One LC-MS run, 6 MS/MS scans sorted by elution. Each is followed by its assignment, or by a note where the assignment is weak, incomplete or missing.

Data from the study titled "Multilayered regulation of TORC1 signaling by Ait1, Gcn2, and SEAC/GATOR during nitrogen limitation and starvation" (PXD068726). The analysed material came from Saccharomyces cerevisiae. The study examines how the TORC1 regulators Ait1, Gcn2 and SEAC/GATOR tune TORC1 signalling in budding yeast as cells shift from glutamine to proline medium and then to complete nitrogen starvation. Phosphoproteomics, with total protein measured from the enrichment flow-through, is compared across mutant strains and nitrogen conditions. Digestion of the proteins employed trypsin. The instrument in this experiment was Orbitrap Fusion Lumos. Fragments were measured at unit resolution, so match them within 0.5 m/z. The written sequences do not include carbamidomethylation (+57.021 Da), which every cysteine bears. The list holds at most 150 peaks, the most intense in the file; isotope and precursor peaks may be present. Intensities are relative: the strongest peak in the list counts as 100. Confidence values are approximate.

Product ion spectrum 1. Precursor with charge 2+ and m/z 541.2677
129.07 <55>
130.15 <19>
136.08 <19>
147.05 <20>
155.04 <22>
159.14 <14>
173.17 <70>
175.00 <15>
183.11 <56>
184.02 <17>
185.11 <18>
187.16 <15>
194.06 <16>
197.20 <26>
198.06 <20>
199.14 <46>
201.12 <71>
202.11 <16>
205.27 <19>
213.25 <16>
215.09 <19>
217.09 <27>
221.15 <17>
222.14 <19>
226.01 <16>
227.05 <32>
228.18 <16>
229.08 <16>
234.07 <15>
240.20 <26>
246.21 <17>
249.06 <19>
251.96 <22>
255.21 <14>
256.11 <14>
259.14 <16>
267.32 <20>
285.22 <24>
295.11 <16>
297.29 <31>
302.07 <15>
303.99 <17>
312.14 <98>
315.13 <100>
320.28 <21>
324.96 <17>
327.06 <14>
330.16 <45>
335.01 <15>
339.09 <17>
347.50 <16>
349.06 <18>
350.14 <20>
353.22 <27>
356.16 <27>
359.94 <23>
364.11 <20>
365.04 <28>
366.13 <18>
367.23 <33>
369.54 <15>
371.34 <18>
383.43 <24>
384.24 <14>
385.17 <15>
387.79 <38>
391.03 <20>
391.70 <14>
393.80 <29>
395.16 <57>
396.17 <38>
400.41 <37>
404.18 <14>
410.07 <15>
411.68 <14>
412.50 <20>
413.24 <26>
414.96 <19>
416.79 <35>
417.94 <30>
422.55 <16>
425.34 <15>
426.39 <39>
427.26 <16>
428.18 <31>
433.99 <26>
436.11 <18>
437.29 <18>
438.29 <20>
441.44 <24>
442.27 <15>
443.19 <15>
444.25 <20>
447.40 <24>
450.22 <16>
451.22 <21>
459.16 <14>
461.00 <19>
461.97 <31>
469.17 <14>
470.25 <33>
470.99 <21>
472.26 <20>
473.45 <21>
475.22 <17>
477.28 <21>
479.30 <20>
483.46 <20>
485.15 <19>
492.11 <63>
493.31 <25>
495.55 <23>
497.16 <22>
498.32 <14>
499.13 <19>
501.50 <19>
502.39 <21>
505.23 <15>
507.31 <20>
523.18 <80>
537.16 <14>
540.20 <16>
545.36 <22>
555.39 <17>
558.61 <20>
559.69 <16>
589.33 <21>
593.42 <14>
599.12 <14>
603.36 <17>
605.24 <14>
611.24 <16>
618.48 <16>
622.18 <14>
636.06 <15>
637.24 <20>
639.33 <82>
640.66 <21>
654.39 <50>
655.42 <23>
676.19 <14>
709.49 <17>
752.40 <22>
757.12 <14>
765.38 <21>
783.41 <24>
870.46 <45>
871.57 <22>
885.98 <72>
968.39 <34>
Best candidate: LSEIPES[Phospho]VK (confidence 0.99)
Calculated mass: 1080.5104 Da
Cleavages seen: 7 of 8
Identified fragments: 129.07 = y(1)-H2O, 147.05 = y(1), 173.17 = a(2), 183.11 = b(2)-H2O, 201.12 = b(2), 246.21 = y(2), 302.07 = a(3), 312.14 = b(3)-H2O, 315.13 = y(3)-H3PO4, 330.16 = b(3), 413.24 = y(3), 444.25 = y(4)-H3PO4, 492.11 = prec-H3PO4²⁺, 639.33 = y(5), 654.39 = y(6)-H3PO4, 655.42 = y(6)-H3PO4 isotope, 752.40 = y(6), 783.41 = y(7)-H3PO4, 870.46 = y(8)-H3PO4, 871.57 = y(8)-H3PO4 isotope, 968.39 = y(8)

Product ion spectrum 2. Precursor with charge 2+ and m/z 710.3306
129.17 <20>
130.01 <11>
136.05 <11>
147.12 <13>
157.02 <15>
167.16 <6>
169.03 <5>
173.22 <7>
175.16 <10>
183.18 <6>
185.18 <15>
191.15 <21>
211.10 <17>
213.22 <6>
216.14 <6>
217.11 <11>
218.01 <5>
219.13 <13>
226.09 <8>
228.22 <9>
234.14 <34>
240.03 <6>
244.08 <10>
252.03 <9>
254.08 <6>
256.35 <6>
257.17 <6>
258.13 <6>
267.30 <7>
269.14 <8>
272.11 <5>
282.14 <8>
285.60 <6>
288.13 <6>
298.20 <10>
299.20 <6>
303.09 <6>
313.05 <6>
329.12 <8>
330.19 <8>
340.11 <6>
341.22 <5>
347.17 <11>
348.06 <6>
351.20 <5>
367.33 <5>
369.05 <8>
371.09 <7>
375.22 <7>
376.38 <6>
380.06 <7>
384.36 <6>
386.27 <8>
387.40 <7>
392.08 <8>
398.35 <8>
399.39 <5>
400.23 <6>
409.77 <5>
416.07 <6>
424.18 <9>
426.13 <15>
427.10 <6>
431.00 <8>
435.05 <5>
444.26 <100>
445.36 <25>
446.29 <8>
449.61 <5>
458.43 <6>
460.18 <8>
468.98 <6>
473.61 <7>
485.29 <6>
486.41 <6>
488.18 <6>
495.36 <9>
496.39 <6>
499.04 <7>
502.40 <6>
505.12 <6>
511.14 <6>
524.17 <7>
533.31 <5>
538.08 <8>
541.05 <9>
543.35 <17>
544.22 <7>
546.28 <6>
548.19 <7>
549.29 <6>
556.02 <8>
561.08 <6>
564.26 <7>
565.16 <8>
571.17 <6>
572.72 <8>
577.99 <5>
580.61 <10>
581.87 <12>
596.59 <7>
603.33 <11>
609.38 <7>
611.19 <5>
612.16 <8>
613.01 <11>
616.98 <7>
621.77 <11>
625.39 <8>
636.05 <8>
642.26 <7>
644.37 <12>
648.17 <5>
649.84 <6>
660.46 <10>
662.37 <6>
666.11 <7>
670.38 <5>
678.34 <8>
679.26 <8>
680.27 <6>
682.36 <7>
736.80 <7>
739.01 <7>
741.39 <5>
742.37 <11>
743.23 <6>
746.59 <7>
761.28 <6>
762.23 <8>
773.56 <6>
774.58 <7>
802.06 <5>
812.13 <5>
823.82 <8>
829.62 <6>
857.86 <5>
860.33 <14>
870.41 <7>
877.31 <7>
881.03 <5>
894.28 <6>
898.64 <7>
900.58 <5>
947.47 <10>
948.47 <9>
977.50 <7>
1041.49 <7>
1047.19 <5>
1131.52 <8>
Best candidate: AFS[Phospho]SSSETVPLSK (confidence 0.80) / AFSS[Phospho]SSETVPLSK (confidence 0.15)
Too few site-determining ions to place the modification firmly.
Identified fragments (best match): 129.17 = y(1)-H2O, 147.12 = y(1), 191.15 = a(2), 216.14 = y(2)-H2O, 217.11 = y(2)-NH3, 219.13 = b(2), 234.14 = y(2), 288.13 = b(3)-H3PO4, 347.17 = y(3), 375.22 = b(4)-H3PO4, 431.00 = y(8)²⁺, 444.26 = y(4), 445.36 = y(4) isotope, 543.35 = y(5), 544.22 = y(5) isotope, 644.37 = y(6), 678.34 = b(7)-H3PO4, 860.33 = y(8), 877.31 = b(8), 947.47 = y(9)

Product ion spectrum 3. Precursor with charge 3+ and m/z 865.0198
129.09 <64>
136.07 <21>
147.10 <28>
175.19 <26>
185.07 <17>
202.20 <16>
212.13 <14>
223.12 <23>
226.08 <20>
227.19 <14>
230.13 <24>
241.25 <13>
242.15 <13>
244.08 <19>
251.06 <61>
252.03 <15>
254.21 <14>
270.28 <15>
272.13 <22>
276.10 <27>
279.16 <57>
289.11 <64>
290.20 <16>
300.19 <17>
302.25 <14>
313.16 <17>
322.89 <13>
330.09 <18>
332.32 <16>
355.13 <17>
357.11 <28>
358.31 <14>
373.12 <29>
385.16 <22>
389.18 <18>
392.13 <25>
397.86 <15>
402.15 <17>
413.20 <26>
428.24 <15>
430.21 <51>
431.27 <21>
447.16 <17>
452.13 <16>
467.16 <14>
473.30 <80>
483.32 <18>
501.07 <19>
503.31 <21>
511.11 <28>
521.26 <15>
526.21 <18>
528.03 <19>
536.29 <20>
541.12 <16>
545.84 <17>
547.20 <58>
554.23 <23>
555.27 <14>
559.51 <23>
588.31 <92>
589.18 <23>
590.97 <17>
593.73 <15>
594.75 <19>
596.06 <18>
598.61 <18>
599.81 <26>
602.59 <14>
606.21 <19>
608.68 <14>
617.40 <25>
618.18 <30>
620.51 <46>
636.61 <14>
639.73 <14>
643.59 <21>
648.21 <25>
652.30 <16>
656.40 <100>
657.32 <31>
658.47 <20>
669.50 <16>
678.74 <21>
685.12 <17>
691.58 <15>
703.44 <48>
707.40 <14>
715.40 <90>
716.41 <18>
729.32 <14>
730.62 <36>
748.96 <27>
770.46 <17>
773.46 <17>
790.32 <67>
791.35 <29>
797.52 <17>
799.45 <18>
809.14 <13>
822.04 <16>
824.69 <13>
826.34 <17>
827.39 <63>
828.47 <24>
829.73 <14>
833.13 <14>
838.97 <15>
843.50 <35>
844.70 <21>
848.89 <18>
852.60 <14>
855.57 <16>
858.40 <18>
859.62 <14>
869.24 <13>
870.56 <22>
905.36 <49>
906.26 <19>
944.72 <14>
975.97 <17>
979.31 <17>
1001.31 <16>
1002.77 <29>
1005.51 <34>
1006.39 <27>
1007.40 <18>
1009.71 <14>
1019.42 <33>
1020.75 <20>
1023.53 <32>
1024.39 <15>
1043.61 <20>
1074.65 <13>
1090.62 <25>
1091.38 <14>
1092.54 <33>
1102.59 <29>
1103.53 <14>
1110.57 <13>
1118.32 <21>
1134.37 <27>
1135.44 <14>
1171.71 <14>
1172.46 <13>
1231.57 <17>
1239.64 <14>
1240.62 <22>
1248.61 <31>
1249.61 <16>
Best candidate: FKLS[Phospho]DDDSDIENDNDSDDAINR (confidence 0.75) / FKLSDDDS[Phospho]DIENDNDSDDAINR (confidence 0.25)
Too few site-determining ions to place the modification firmly.
Identified fragments (best match): 175.19 = y(1), 272.13 = y(2)-NH3, 276.10 = b(2), 289.11 = y(2), 389.18 = b(3), 402.15 = y(3) or b(7)-H3PO4²⁺, 473.30 = y(4), 503.31 = b(9)-H3PO4²⁺, 588.31 = y(5), 589.18 = y(5) isotope, 703.44 = y(6), 730.62 = b(12)²⁺, 790.32 = y(7), 791.35 = y(7) isotope, 905.36 = y(8), 906.26 = y(8) isotope, 1019.42 = y(9), 1134.37 = y(10), 1135.44 = y(10) isotope, 1248.61 = y(11), 1249.61 = y(11) isotope

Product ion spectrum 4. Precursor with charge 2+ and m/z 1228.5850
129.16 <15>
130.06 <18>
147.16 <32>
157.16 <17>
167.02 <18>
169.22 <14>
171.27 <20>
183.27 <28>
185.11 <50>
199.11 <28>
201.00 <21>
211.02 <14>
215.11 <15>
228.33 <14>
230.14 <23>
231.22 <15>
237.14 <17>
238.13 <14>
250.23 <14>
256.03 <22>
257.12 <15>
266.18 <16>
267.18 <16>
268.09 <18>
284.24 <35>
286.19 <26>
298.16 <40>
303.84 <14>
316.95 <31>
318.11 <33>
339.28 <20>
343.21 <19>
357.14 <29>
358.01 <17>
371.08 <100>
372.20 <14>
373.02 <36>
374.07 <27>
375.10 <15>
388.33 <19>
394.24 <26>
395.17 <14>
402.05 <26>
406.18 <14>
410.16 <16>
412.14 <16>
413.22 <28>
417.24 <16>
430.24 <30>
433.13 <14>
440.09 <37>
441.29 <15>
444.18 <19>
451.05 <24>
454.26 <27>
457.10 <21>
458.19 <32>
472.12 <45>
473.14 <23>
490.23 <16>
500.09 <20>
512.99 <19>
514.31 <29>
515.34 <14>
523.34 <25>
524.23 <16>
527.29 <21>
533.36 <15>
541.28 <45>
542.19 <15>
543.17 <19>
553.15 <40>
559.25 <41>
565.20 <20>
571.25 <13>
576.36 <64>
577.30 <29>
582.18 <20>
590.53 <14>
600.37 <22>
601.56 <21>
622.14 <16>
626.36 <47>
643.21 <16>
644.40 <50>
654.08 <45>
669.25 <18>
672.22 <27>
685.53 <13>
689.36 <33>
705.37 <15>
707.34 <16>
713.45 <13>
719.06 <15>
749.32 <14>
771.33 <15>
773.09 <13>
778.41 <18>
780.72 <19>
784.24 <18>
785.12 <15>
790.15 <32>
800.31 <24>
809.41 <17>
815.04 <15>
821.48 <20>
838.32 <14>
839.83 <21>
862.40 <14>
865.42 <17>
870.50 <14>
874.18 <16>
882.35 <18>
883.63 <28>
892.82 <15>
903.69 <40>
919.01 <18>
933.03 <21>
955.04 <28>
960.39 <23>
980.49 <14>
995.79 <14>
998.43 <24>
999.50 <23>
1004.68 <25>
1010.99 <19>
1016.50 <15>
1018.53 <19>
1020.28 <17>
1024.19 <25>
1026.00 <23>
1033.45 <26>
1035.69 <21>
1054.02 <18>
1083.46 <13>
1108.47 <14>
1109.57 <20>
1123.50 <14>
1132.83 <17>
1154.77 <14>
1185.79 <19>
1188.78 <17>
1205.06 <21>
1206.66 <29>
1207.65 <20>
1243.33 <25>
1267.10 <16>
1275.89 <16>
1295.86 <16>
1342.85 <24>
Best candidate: TPSADSLPLSNS[Phospho]STDLTISDNIK (confidence 0.45) / TPSADSLPLS[Phospho]NSSTDLTISDNIK (confidence 0.35) / TPSADSLPLSNSS[Phospho]TDLTISDNIK (confidence 0.10)
Too few site-determining ions to place the modification firmly.
Identified fragments (best match): 130.06 = y(1)-NH3, 147.16 = y(1), 199.11 = b(2), 268.09 = b(3)-H2O, 286.19 = b(3), 357.14 = b(4), 444.18 = a(5), 454.26 = b(5)-H2O, 472.12 = b(5), 541.28 = b(6)-H2O, 542.19 = b(6)-H2O isotope, 559.25 = b(6), 576.36 = y(5), 577.30 = y(5) isotope, 689.36 = y(6), 903.69 = y(8), 1018.53 = y(9), 1083.46 = b(11), 1206.66 = y(11), 1207.65 = y(11) isotope

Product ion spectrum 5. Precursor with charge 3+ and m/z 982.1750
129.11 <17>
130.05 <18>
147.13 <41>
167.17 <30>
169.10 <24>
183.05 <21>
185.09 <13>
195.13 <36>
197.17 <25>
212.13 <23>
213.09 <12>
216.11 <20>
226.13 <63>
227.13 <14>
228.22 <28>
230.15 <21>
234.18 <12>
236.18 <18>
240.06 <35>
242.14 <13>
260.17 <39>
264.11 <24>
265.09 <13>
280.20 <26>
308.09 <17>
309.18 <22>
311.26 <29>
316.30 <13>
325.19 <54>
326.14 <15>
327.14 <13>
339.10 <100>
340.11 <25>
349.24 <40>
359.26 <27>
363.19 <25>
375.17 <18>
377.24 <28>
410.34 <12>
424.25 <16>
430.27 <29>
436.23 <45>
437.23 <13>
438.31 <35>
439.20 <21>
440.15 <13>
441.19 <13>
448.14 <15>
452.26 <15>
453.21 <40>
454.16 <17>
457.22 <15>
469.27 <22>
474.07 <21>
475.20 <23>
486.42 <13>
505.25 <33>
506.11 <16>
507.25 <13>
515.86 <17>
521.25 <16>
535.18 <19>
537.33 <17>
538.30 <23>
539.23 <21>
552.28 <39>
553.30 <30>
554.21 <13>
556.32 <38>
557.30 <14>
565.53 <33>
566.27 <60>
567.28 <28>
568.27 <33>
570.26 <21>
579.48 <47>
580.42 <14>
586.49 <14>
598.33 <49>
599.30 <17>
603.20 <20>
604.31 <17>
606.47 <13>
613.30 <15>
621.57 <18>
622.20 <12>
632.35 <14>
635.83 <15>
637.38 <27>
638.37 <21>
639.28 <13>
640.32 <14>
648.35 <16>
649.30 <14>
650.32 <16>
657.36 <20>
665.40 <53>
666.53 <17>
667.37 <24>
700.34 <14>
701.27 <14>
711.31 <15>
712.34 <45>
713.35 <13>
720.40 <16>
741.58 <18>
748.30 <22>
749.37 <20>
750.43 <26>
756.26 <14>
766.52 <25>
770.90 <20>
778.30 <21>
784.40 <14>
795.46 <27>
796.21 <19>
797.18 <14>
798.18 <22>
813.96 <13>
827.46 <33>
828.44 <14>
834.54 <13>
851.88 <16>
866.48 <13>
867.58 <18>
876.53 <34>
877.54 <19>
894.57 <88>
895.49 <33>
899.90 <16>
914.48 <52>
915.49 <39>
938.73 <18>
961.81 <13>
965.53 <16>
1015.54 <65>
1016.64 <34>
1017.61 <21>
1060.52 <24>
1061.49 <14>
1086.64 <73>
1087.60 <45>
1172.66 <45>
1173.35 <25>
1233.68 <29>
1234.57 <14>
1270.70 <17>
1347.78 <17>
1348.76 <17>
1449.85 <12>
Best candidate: VPQINITQPS[Phospho]PIQTNFATSDNPAAVIK (confidence 0.75) / VPQINITQPSPIQT[Phospho]NFATSDNPAAVIK (confidence 0.25)
Too few site-determining ions to place the modification firmly.
Identified fragments (best match): 129.11 = y(1)-H2O, 130.05 = y(1)-NH3, 147.13 = y(1), 169.10 = a(2), 197.17 = b(2), 242.14 = y(2)-H2O, 260.17 = y(2), 325.19 = b(3), 359.26 = y(3), 430.27 = y(4), 438.31 = b(4), 552.28 = b(5), 598.33 = y(6), 599.30 = y(6) isotope, 648.35 = b(6)-NH3, 665.40 = b(6), 666.53 = b(6) isotope, 712.34 = y(7), 713.35 = y(7) isotope, 750.43 = b(14)-H3PO4²⁺, 766.52 = b(7), 827.46 = y(8), 828.44 = y(8) isotope, 876.53 = b(8)-H2O, 877.54 = b(8)-H2O isotope, 914.48 = y(9), 915.49 = y(9) isotope, 965.53 = b(17)²⁺, 1015.54 = y(10), 1016.64 = y(10) isotope, 1086.64 = y(11), 1087.60 = y(11) isotope, 1233.68 = y(12), 1234.57 = y(12) isotope, 1270.70 = b(12)-H3PO4, 1347.78 = y(13), 1348.76 = y(13) isotope

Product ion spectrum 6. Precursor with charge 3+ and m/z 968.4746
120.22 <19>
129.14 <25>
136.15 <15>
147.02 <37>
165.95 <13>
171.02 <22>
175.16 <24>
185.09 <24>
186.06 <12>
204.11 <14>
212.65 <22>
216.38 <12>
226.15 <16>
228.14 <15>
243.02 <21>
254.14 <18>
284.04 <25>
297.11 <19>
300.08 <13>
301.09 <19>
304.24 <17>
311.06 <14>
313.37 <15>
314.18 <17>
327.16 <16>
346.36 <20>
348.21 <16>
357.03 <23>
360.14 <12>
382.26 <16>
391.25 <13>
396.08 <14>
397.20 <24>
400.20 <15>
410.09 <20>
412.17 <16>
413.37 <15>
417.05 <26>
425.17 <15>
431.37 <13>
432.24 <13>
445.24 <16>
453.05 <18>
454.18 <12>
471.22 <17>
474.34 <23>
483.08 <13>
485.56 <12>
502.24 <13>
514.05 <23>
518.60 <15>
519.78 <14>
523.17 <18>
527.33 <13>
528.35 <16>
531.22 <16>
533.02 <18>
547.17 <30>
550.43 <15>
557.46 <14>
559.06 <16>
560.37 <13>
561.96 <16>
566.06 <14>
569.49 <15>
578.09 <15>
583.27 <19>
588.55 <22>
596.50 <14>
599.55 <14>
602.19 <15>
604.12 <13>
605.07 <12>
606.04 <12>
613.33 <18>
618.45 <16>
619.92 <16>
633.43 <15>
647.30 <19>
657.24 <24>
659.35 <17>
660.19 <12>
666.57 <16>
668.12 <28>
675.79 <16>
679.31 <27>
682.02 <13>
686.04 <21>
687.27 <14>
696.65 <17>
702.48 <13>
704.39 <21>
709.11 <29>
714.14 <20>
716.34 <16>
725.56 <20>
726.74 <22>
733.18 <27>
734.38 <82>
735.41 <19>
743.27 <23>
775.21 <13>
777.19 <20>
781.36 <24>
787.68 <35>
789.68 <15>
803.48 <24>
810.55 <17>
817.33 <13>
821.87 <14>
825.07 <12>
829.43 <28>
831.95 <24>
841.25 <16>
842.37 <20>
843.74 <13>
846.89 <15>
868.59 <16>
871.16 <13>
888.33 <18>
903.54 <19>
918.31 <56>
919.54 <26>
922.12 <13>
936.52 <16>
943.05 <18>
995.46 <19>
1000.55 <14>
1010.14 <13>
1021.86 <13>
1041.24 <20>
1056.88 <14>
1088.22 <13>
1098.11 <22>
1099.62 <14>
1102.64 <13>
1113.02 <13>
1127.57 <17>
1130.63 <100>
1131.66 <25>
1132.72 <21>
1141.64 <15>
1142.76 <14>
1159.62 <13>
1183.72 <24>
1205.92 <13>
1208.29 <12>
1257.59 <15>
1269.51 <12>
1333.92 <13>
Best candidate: AVFNTGNVSGTSIVGSTT[Phospho]PDALPYGIER (confidence 0.40) / AVFNTGNVS[Phospho]GTSIVGSTTPDALPYGIER (confidence 0.15) / AVFNTGNVSGTSIVGST[Phospho]TPDALPYGIER (confidence 0.10) / AVFNTGNVSGTSIVGS[Phospho]TTPDALPYGIER (confidence 0.10)
Too few site-determining ions to place the modification firmly.
Identified fragments (best match): 136.15 = imm. Y, 175.16 = y(1), 304.24 = y(2), 474.34 = y(4), 704.39 = b(7), 734.38 = y(6), 735.41 = y(6) isotope, 787.68 = b(17)-H2O²⁺, 803.48 = b(8), 1130.63 = y(10), 1131.66 = y(10) isotope